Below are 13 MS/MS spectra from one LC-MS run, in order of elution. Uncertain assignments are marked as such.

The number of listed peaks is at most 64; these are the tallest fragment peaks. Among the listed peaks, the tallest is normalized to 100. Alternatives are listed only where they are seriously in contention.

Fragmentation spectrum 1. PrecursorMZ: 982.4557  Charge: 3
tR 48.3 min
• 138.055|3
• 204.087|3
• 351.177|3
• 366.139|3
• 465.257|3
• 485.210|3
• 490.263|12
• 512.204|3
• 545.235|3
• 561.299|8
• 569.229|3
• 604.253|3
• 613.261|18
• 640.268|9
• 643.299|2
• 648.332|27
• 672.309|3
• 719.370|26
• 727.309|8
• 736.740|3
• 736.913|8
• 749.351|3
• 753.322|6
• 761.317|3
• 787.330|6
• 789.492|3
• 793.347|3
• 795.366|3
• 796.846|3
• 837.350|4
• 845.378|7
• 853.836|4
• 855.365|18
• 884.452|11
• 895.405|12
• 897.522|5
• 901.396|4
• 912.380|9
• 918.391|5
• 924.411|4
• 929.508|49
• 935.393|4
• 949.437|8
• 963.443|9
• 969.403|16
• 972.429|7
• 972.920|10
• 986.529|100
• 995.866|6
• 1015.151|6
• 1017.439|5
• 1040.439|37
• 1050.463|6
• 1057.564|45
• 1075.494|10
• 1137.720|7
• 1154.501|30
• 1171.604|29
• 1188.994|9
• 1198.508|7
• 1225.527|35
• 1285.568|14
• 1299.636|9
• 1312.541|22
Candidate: HAAASSDSQGGANASTSGSQNAGPLASAGGTGAK at M+2 [strong, 95%]
Calculated mass: 2942.3350 Da
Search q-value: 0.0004
Residues the ladder does not order: H1-A4, S5-D7, N13-A14, T16-Q20, P24-L25, G29-K34
Ions assigned: 351.177 (b4); 465.257 (y11++); 485.210 (b11++); 490.263 (y6); 512.204 (b12-NH3++); 561.299 (y7); 569.229 (b13-NH3++); 604.253 (b14-H2O++); 613.261 (b14++); 640.268 (b7); 648.332 (y8); 719.370 (y9); 727.309 (b8); 837.350 (b9-H2O); 855.365 (b9); 912.380 (b10); 929.508 (y11); 935.393 (b21-NH3++); 969.403 (b11); 986.529 (y12); 1040.439 (b12); 1057.564 (y13); 1171.604 (y14); 1225.527 (b14); 1312.541 (b15)

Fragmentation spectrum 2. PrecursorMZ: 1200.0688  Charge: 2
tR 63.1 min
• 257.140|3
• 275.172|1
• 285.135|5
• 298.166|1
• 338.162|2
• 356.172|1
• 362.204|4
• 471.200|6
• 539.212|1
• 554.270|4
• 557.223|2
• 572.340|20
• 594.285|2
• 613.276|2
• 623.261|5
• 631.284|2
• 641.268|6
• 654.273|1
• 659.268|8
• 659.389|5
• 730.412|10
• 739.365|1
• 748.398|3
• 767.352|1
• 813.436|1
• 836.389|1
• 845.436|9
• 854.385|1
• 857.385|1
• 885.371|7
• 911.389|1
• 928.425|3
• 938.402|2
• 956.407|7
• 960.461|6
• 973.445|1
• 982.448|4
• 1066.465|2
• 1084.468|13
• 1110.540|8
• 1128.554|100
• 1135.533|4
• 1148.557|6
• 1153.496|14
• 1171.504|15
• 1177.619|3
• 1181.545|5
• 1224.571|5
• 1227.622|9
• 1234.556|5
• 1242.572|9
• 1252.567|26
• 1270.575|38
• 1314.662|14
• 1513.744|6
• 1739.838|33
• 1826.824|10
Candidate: HFADTSPEAQSVPADDASPLSGAK at M+1 [very strong, 99%]
Calculated mass: 2397.1084 Da
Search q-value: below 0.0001
Residues the ladder does not order: H1-F2, T5-S6, P7-E8, P13-A14, A17-S18, P19-L20, G22-K24
Ions assigned: 257.140 (a2); 275.172 (y3); 285.135 (b2); 338.162 (b3-H2O); 356.172 (b3); 362.204 (y4); 471.200 (b4); 557.223 (internal-PADDAS); 572.340 (y6); 641.268 (b6-H2O); 730.412 (y8); 845.436 (y9); 885.371 (b8); 938.402 (b9-H2O); 956.407 (b9); 960.461 (y10); 1066.465 (b10-H2O); 1084.468 (b10); 1110.540 (y12-H2O); 1128.554 (y12); 1153.496 (b11-H2O); 1171.504 (b11); 1227.622 (y13); 1242.572 (a12); 1252.567 (b12-H2O); 1270.575 (b12); 1314.662 (y14); 1513.744 (y16); 1739.838 (y18)

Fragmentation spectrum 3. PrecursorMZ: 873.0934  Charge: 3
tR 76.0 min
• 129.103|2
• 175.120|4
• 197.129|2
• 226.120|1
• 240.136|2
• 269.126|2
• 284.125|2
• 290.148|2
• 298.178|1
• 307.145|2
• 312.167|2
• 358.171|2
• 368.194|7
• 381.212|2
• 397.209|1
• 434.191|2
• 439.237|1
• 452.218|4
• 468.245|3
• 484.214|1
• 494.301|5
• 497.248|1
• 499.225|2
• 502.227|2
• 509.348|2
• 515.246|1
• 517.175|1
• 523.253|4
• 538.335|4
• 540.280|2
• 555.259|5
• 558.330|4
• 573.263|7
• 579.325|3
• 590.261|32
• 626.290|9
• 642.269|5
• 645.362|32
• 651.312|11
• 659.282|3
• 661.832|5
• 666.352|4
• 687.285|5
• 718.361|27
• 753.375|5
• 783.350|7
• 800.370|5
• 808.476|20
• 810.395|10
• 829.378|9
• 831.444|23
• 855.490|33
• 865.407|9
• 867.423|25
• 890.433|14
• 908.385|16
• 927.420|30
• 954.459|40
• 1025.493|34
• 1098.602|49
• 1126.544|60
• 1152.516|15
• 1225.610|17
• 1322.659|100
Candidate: AAASGASGAPDAPAAQPVTASGGSGDLSFK at M+1 [strong, 90%]
Calculated mass: 2615.2463 Da
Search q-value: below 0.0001
Residues the ladder does not order: A1-G5, A6-G8, A9-A12, P13-Q16, G25-D26, S28-K30
Ions assigned: 129.103 (y1-H2O); 197.129 (internal-PV); 226.120 (internal-QP); 240.136 (internal-APA); 284.125 (internal-APD); 298.178 (internal-PVT); 358.171 (b5); 368.194 (y7-H2O++); 381.212 (y3); 452.218 (internal-PDAPA); 494.301 (y4); 523.253 (internal-PDAPAA); 555.259 (b8-H2O); 573.263 (b8); 626.290 (b9-H2O); 661.832 (y14++); 666.352 (y6); 753.375 (y7); 810.395 (y8); 867.423 (y9); 927.420 (b12); 954.459 (y10); 1025.493 (y11); 1126.544 (y12); 1225.610 (y13); 1322.659 (y14)

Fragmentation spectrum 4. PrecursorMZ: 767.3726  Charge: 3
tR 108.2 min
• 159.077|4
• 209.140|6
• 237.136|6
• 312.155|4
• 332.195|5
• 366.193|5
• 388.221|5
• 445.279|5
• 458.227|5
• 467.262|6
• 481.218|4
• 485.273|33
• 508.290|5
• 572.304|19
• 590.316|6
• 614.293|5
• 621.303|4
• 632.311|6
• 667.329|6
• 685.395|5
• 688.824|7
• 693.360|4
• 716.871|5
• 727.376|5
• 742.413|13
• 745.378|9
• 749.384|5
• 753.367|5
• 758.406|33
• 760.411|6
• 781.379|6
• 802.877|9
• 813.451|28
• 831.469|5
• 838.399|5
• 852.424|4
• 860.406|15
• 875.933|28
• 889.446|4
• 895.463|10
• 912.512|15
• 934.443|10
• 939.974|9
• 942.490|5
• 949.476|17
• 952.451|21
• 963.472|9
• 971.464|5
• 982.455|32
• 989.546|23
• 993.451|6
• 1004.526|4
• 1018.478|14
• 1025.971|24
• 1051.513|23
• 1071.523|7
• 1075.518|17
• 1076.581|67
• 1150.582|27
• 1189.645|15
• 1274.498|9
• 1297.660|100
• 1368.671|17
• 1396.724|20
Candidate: DADDYDVTQHNLVAAVSPPGSK at M+1 [strong, 90%]
Calculated mass: 2298.0764 Da
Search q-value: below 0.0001
Residues the ladder does not order: D1-N11, A15-V16, P19-K22
Ions assigned: 159.077 (a2); 388.221 (y4); 467.262 (y5-H2O); 485.273 (y5); 572.304 (y6); 742.413 (y8); 813.451 (y9); 912.512 (y10); 1274.498 (b11)

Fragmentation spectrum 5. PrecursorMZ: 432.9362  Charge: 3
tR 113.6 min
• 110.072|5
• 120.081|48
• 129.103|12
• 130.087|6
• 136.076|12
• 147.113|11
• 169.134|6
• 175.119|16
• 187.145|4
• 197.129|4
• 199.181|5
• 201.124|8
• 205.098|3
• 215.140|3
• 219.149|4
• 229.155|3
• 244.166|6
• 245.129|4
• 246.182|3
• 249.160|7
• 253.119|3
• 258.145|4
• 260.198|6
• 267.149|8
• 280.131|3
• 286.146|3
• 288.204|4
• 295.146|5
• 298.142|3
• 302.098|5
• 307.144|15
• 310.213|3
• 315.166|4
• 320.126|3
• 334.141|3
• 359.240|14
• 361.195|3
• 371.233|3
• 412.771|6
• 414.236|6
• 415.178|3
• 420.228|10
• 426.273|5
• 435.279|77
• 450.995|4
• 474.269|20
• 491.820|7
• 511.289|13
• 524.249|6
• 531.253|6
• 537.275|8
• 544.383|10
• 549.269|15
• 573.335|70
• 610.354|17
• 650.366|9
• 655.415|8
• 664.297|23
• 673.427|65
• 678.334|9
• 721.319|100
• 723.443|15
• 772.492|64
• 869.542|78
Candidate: NSLLPVEK(+57.02)VLK [moderate, 75%] or other [very weak, 25%]
Ions assigned: 129.103 (y1-H2O); 130.087 (y1-NH3); 147.113 (y1); 260.198 (y2); 298.142 (b3-NH3); 310.213 (internal-LPV); 315.166 (b3); 414.236 (internal-VEK(+57.02)); 426.273 (y7-H2O++); 435.279 (y7++); 491.820 (y8++); 511.289 (internal-PVEK(+57.02)); 544.383 (y4); 610.354 (internal-PVEK(+57.02)V); 655.415 (y5-H2O); 673.427 (y5); 723.443 (internal-PVEK(+57.02)VL); 772.492 (y6); 869.542 (y7)

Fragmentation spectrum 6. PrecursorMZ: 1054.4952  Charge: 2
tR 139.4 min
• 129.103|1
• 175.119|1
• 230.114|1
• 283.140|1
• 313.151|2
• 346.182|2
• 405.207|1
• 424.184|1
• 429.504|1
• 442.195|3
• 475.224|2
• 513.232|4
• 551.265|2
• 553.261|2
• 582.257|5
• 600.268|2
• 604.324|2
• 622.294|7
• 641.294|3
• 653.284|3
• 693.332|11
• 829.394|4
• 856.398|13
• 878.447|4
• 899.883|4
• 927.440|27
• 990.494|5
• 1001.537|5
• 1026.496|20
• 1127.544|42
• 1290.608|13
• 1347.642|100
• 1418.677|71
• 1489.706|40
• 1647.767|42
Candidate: SAATEGTAAGYTVAYAFENGR at M+1 [very strong, 99%]
Calculated mass: 2105.9654 Da
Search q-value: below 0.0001
Residues the ladder does not order: S1-A3, T4-E5, G6-T7, N19-G20
Ions assigned: 175.119 (y1); 230.114 (b3); 313.151 (b4-H2O); 346.182 (y3); 442.195 (b5-H2O); 475.224 (y4); 600.268 (b7-H2O); 622.294 (y5); 693.332 (y6); 856.398 (y7); 927.440 (y8); 1026.496 (y9); 1127.544 (y10); 1290.608 (y11); 1347.642 (y12); 1418.677 (y13); 1489.706 (y14); 1647.767 (y16)

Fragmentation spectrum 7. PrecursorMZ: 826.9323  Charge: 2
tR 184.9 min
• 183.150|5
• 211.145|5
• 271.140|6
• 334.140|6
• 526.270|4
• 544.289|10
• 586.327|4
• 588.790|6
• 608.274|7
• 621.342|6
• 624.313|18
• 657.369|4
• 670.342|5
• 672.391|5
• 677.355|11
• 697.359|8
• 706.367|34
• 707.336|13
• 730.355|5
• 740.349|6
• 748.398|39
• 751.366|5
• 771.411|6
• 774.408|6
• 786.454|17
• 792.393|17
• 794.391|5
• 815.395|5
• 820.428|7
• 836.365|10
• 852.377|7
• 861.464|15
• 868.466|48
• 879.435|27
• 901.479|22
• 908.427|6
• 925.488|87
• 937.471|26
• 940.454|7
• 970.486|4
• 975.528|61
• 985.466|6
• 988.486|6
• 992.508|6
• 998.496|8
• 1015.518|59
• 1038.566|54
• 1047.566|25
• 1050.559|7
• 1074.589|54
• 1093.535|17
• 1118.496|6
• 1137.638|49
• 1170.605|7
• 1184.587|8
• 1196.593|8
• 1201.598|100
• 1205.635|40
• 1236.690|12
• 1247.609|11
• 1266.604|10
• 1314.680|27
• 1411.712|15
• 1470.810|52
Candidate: GEFLMVNIASTSVGAR at M+1 [strong, 90%]
Calculated mass: 1650.8399 Da
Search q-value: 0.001
Residues the ladder does not order: G1-F3, N7-I8, S10-R16
Ions assigned: 334.140 (b3); 677.355 (y7); 748.398 (y8); 975.528 (y10); 1074.589 (y11); 1205.635 (y12)

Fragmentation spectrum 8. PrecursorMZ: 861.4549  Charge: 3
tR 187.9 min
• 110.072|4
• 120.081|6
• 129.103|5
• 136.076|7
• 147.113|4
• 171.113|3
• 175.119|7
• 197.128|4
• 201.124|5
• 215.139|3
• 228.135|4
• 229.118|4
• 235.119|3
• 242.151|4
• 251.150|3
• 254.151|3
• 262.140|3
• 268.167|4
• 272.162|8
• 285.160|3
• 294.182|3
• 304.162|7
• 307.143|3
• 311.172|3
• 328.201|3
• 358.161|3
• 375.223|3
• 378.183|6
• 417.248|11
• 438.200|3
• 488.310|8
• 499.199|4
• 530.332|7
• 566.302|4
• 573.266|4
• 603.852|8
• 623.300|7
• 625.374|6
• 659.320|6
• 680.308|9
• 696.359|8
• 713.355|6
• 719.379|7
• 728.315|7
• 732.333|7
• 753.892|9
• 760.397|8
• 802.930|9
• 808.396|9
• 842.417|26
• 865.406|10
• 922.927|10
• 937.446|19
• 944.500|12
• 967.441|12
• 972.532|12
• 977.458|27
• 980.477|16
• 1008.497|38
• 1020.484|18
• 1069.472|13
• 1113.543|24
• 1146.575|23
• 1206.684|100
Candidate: LGAGGPLGMSHPYHPGSNLLHLLDK at M+1 [strong, 90%]
Calculated mass: 2580.3271 Da
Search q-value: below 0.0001
Residues the ladder does not order: L1-G2, G4-L7, G8-H14, P15-L20
Ions assigned: 110.072 (Imm-H); 129.103 (y1-H2O); 136.076 (Imm-Y); 147.113 (y1); 171.113 (b2); 242.151 (b3); 262.140 (y2); 268.167 (internal-GPL); 375.223 (y3); 488.310 (y4); 603.852 (y11++); 623.300 (internal-PLGMSH); 625.374 (y5); 1008.497 (y18++); 1206.684 (y11)

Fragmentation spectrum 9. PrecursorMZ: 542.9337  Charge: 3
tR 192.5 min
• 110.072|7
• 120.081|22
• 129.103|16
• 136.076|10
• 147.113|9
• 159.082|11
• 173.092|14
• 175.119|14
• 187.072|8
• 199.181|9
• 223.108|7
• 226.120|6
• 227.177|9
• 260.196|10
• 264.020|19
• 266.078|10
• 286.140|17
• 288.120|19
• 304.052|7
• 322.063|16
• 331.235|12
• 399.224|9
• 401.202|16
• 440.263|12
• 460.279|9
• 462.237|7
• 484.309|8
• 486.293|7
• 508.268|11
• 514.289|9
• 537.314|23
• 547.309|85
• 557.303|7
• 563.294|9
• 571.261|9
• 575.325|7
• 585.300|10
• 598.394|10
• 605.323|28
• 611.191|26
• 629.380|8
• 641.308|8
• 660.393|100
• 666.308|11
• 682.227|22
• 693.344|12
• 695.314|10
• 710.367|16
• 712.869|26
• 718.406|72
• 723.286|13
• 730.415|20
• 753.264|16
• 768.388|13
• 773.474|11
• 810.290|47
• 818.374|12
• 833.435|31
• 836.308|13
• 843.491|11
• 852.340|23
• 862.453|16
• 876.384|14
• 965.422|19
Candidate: AEGEAEAATLISEAIK plus an aluminium ion in place of three protons (+23.958 Da), site not determined [strong, 90%]
Ions assigned: 129.103 (y1-H2O); 147.113 (y1); 260.196 (y2); 288.120 (internal-SEA); 331.235 (y3); 401.202 (internal-ISEA); 460.279 (y4); 547.309 (y5); 611.191 (b6); 660.393 (y6); 682.227 (b7); 753.264 (b8); 773.474 (y7); 836.308 (b9-H2O)

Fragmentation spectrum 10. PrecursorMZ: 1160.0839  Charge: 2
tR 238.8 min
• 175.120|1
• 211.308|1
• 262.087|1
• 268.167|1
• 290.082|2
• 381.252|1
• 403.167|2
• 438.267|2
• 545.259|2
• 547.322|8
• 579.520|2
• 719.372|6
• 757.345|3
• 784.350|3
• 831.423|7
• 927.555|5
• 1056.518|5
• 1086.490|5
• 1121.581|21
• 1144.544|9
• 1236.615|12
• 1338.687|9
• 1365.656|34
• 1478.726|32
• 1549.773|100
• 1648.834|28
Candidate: C(+57.02)ELGPLVAIEDSTTIGDGTTIR at M+1 [very strong, 99%]
Calculated mass: 2317.1471 Da
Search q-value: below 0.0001
Residues the ladder does not order: C1-E2, G4-L6, S12-I15, G16-D17, G18-I21
Ions assigned: 175.120 (y1); 262.087 (a2); 268.167 (internal-LGP); 290.082 (b2); 381.252 (internal-LGPL); 403.167 (b3); 547.322 (y5); 719.372 (y7); 1121.581 (y11); 1236.615 (y12); 1365.656 (y13); 1478.726 (y14); 1549.773 (y15); 1648.834 (y16)

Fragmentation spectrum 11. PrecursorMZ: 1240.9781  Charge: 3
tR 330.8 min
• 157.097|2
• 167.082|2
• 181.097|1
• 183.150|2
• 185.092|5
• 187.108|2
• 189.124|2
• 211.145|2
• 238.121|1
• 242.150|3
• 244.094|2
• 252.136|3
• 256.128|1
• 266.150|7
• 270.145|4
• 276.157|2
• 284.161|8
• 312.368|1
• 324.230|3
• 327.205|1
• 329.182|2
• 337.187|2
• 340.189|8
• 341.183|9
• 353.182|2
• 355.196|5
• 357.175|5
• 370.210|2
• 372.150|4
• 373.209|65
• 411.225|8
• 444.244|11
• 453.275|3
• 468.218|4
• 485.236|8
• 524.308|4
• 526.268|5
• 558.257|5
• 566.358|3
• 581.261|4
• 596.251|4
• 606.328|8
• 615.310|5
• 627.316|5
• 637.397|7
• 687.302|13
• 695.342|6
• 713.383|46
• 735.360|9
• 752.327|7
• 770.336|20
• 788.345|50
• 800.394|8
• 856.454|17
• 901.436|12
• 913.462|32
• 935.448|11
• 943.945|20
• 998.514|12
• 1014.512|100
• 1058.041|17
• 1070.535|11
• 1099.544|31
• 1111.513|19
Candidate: LLPLEAMETPEFLQLQNEISSHLSTGQPTAAPSVA at M+1 [moderate, 80%] or LLPLEAMETPEFLQLQN(+0.98)EISSHLSTGQPTAAPSVA [very weak, 5%] or other [very weak, 15%]
Either deamidation, or the instrument picked a heavier isotope.
Ions assigned, taking the likeliest candidate: 189.124 (y2); 238.121 (internal-APS-H2O); 252.136 (internal-PTA-H2O); 256.128 (internal-APS); 266.150 (internal-PSV-H2O); 270.145 (internal-PTA); 276.157 (y3); 284.161 (internal-PSV); 324.230 (b3); 340.189 (internal-PLE); 341.183 (internal-PTAA); 355.196 (y4-H2O); 357.175 (internal-NEI); 370.210 (internal-QLQ); 372.150 (internal-QNE); 373.209 (y4); 411.225 (internal-PLEA); 444.244 (y5); 453.275 (internal-LPLE); 485.236 (internal-LQNE); 566.358 (b5); 637.397 (b6); 713.383 (y8); 998.514 (b9)

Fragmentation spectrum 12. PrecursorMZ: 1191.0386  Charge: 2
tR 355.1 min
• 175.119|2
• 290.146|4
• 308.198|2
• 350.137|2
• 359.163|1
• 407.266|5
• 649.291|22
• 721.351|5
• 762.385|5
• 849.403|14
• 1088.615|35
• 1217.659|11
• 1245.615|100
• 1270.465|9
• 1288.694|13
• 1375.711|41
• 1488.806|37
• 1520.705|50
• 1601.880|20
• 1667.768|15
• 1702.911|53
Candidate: ASFDEYFGSMPWLSLPFDDR at M+1 [strong, 90%]
Calculated mass: 2379.0518 Da
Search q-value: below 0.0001
Residues the ladder does not order: A1-Y6, G8-M10, P11-L13, P16-D18
Ions assigned: 175.119 (y1); 290.146 (y2); 649.291 (y5); 762.385 (y6); 849.403 (y7); 1245.615 (y10); 1520.705 (y13); 1667.768 (y14)

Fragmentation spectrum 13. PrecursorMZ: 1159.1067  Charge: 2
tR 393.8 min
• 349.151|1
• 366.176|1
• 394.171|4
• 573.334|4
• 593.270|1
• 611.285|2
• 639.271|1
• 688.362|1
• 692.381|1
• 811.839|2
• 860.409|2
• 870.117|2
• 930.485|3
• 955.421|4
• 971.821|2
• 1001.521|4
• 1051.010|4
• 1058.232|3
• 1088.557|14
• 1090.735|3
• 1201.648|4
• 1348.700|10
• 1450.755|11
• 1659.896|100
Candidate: EPANPFPLTFLSALEDVVAER at M+2 [strong, 90%]
Calculated mass: 2314.1845 Da
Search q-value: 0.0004
Residues the ladder does not order: E1-F6, P7-T9, L14-E15, V17-R21
Ions assigned: 394.171 (b4-H2O); 573.334 (y5); 639.271 (b6-NH3); 688.362 (y6); 930.485 (y8); 1001.521 (y9); 1088.557 (y10); 1201.648 (y11); 1348.700 (y12); 1659.896 (y15)

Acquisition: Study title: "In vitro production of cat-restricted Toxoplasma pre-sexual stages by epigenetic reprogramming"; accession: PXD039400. Organisms in this study: Homo sapiens and Toxoplasma gondii RH. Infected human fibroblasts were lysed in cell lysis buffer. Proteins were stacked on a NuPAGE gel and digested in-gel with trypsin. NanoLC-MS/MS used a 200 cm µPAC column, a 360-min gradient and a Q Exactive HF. The sample was digested using trypsin. Which instrument? Q Exactive HF.